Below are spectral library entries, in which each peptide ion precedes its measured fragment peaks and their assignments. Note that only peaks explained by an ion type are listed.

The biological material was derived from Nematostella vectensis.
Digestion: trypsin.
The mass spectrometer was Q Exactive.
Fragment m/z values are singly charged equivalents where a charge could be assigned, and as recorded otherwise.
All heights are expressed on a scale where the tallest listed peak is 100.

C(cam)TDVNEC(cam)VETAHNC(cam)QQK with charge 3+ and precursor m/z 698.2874
* 147.113 11 (y1+)
* 187.108 16 (int(DV-CO))
* 214.119 7 (int(VN))
* 215.103 8 (int(DV))
* 234.090 53 (a2+)
* 244.074 9 (b2-H2O+)
* 257.161 9 (y2-H2O+)
* 258.145 11 (y2-NH3+)
* 262.085 38 (b2+)
* 275.170 8 (y2+)
* 359.101 28 (b3-H2O+)
* 377.112 76 (b3+)
* 404.124 19 (int(NEC(cam)))
* 407.684 8 (y6++)
* 549.244 7 (y9-H2O++)
* 558.244 10 (y9++)
* 563.261 14 (y4+)
* 677.304 44 (y5+)
* 800.833 15 (y13-NH3++)
* 814.360 59 (y6+)
* 885.400 25 (y7+)
* 969.422 8 (y8-NH3+)
* 986.444 48 (y8+)
* 1097.477 20 (y9-H2O+)
* 1115.492 58 (y9+)
* 1214.558 33 (y10+)
* 1357.573 13 (y11-NH3+)
* 1374.588 72 (y11+)
* 1485.619 29 (y12-H2O+)
* 1503.635 28 (y12+)
* 1617.673 100 (y13+)
* 1716.731 29 (y14+)
* 1814.742 7 (y15-NH3+)
* 1831.768 62 (y15+)
Estimated confidence: very strong, 99%

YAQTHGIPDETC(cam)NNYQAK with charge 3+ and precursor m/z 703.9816
* 147.113 13 (y1+)
* 185.092 8 (int(PD-CO))
* 195.088 4 (int(HG))
* 207.113 15 (a2+)
* 213.087 31 (int(PD))
* 218.150 18 (y2+)
* 229.093 4 (int(NN))
* 235.106 6 (b2+)
* 239.114 3 (int(TH))
* 262.085 4 (int(TC(cam)))
* 275.080 6 (int(C(cam)N))
* 296.136 6 (int(THG))
* 308.170 6 (int(HGI))
* 328.197 6 (y3-H2O+)
* 329.181 13 (y3-NH3+)
* 342.129 17 (int(PDE))
* 346.208 11 (y3+)
* 363.165 4 (b3+)
* 392.156 3 (int(NNY))
* 409.222 6 (int(THGI))
* 443.177 7 (int(PDET))
* 509.272 18 (y4+)
* 552.188 3 (int(C(cam)NNY))
* 573.279 4 (a5+)
* 583.263 4 (b5-H2O+)
* 601.274 8 (b5+)
* 623.315 19 (y5+)
* 630.300 4 (a6+)
* 640.287 4 (b6-H2O+)
* 658.294 42 (b6+)
* 720.327 4 (y6-NH3+)
* 737.356 39 (y6+)
* 743.384 47 (a7+)
* 753.373 6 (b7-H2O+)
* 754.358 4 (b7-NH3+)
* 771.377 100 (b7+)
* 880.365 7 (y7-NH3+)
* 897.388 48 (y7+)
* 983.453 11 (b9+)
* 998.439 21 (y8+)
* 1109.470 4 (y9-H2O+)
* 1110.455 5 (y9-NH3+)
* 1112.500 8 (b10+)
* 1195.539 7 (b11-H2O+)
* 1242.506 11 (y10+)
* 1321.544 22 (y11-H2O+)
* 1339.553 43 (y11+)
Estimated confidence: very strong, 99%

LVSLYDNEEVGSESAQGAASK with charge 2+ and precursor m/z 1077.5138
* 185.165 14 (a2+)
* 213.160 18 (b2+)
* 234.145 11 (y2+)
* 282.180 19 (b3-H2O+)
* 300.191 23 (b3+)
* 305.182 12 (y3+)
* 376.219 6 (y4+)
* 395.264 10 (b4-H2O+)
* 433.241 26 (y5+)
* 544.272 6 (y6-NH3+)
* 561.300 12 (y6+)
* 632.335 11 (y7+)
* 719.370 18 (y8+)
* 848.412 9 (y9+)
* 935.436 19 (y10+)
* 974.458 8 (y11-H2O+)
* 992.463 100 (y11+)
* 1091.533 41 (y12+)
* 1220.578 25 (y13+)
* 1463.669 24 (y15+)
* 1578.682 17 (y16+)
* 1741.748 11 (y17+)
Estimated confidence: very strong, 99%

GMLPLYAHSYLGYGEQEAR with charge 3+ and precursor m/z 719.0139
* 161.074 19 (a2+)
* 171.113 10 (int(LG))
* 175.119 7 (y1+)
* 183.149 11 (int(LP-CO))
* 189.069 28 (b2+)
* 211.144 11 (int(LP))
* 246.156 9 (y2+)
* 302.153 5 (b3+)
* 374.204 13 (int(PLY))
* 445.245 6 (int(PLYA))
* 503.258 13 (y4+)
* 582.304 11 (int(PLYAH))
* 632.294 6 (y5+)
* 669.336 10 (int(PLYAHS))
* 689.320 35 (y6+)
* 852.383 13 (y7+)
* 909.404 50 (y8+)
* 1022.489 19 (y9+)
* 1185.552 18 (y10+)
* 1272.585 33 (y11+)
* 1391.631 5 (y12-H2O+)
* 1409.643 32 (y12+)
* 1480.675 7 (y13+)
* 1625.735 4 (y14-H2O+)
* 1643.741 18 (y14+)
* 1756.823 10 (y15+)
* 1835.870 17 (y16-H2O+)
* 1853.880 100 (y16+)
* 1966.962 12 (y17+)
Estimated confidence: very strong, 99%

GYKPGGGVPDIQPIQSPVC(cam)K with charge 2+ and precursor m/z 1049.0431
* 147.113 4 (y1+)
* 193.097 4 (a2+)
* 269.124 16 (int(PGGG))
* 289.133 3 (y2-H2O+)
* 307.143 31 (y2+)
* 339.204 4 (int(IQP))
* 340.197 28 (int(KPGG))
* 357.158 4 (int(PVC(cam)))
* 368.192 42 (int(PGGGV))
* 426.233 3 (int(PIQS))
* 446.243 3 (b4+)
* 454.231 5 (int(PDIQ))
* 503.266 35 (b5+)
* 590.299 27 (y5+)
* 698.362 10 (b8-H2O+)
* 701.328 5 (y6-NH3+)
* 716.373 26 (b8+)
* 718.356 6 (y6+)
* 910.478 4 (y8-H2O+)
* 928.486 77 (y8+)
* 1038.544 4 (y9-H2O+)
* 1039.525 34 (y9-NH3+)
* 1056.555 9 (y9+)
* 1169.608 48 (b12+)
* 1379.739 3 (b14+)
* 1381.710 100 (y12+)
* 1594.820 12 (b16+)
* 1748.894 67 (y17+)
* 1876.989 25 (y18+)
Estimated confidence: very strong, 99%

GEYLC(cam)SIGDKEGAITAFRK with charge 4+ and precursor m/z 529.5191
* 147.112 11 (y1+)
* 159.076 57 (a2+)
* 187.072 35 (b2+)
* 286.140 9 (int(IGD))
* 373.175 7 (int(DKE))
* 521.319 33 (y4+)
* 560.827 15 (y10++)
* 622.369 64 (y5+)
* 703.394 33 (y13++)
* 826.927 94 (y15++)
* 845.503 43 (y8-H2O+)
* 863.514 17 (y8+)
* 1292.695 65 (y12+)
* 1492.798 100 (y14+)
Estimated confidence: very strong, 99%